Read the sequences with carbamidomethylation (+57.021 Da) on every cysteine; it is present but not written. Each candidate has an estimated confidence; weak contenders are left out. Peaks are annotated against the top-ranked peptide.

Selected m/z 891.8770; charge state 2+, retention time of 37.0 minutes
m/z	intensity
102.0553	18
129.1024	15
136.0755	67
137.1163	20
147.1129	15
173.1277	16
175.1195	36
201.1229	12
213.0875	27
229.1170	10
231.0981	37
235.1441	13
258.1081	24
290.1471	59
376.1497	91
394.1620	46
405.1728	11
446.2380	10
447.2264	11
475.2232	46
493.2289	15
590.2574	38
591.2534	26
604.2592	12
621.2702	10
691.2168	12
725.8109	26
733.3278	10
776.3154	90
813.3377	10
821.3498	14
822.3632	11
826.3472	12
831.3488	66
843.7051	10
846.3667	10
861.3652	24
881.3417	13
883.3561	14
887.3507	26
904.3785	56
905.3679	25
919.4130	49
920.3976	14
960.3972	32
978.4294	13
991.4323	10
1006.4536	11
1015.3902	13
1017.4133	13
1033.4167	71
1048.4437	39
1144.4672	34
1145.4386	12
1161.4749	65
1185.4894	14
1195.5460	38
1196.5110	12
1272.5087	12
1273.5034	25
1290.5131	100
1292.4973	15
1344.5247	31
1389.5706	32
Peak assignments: 175.12 (y1 +R), 290.15 (y2 +D), 405.17 (y3 +N[Deamidated]), 590.26 (y5 +NA), 776.32 (y7 +GE), 904.38 (y8 +Q), 1033.42 (y9 +E), 1161.47 (y10 +Q), 1290.51 (y11 +E), 1389.57 (y12 +V), 231.10 (b2 +ET), 394.16 (b3 +Y), 493.23 (b4 +V), 887.35 (y8-NH3), 1015.39 (y9-H2O), 1144.47 (y10-NH3), 1272.51 (y11-H2O), 1273.50 (y11-NH3), 213.09 (b2-H2O), 376.15 (b3-H2O), 475.22 (b4-H2O), 604.26 (b5-H2O), 861.37 (b7-H2O), 102.06 (a1), 883.36 (precursor-NH3²⁺), 201.12 (int VE-CO), 229.12 (int VE), 258.11 (int EQ), 136.08 (immonium Y)
ID: ETYVEQEQGENAN[Deamidated]DR
Confidence: probable, 95%
Mods: deamidation on N13 | Formula: C71H107N21O33 | Monoisotopic mass: 1781.7340 Da | Intensity explained: 63% | Cleavages seen: 11 of 14 | Stretches of unproven order: E1-T2, G9-E10, N11-A12

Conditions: The biological source of the sample is Homo sapiens. The sample: material: prostate tissue, FFPE radical prostatectomy; extract: whole cell protein extract, FASP digest; method: super-SILAC spike-in, SAX fractionation, Q Exactive. The digestion used trypsin. Which fragmentation method? HCD.